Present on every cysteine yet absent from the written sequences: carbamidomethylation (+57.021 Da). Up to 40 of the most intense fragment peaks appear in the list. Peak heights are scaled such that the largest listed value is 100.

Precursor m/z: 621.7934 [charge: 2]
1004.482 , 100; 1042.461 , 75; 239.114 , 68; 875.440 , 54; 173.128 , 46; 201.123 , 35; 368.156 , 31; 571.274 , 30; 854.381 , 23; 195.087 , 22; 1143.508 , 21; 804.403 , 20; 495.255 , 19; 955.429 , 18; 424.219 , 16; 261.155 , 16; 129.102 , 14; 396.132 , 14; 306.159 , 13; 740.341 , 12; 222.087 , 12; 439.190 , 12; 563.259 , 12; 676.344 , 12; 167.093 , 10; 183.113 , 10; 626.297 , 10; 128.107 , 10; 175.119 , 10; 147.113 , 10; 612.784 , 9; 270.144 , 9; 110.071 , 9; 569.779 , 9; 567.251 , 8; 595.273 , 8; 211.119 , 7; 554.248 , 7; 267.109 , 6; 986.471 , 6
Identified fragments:
129.102  y1-H2O
147.113  y1
173.128  a2
183.113  b2-H2O
201.123  b2
261.155  y2
270.144  b3-H2O
424.219  y3
495.255  y4
612.784  precursor-H2O^2
626.297  y5
740.341  y6
854.381  y7
955.429  y8
1042.461  y9
1143.508  y10
Interpretation: VTSTNNMAYNK - 0.99
Modified residues: none; Molecular formula: C51H83N15O19S; Bond coverage: 10 of 10; Taxon: Homo sapiens; Stretches of unproven order: none

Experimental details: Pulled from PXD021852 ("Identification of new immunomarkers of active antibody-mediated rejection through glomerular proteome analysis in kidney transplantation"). Organism(s): Homo sapiens. Experimental condition: material: laser-microdissected glomeruli from FFPE kidney allograft biopsy. Proteins were proteolysed with trypsin. The spectra were recorded on Orbitrap Fusion Lumos.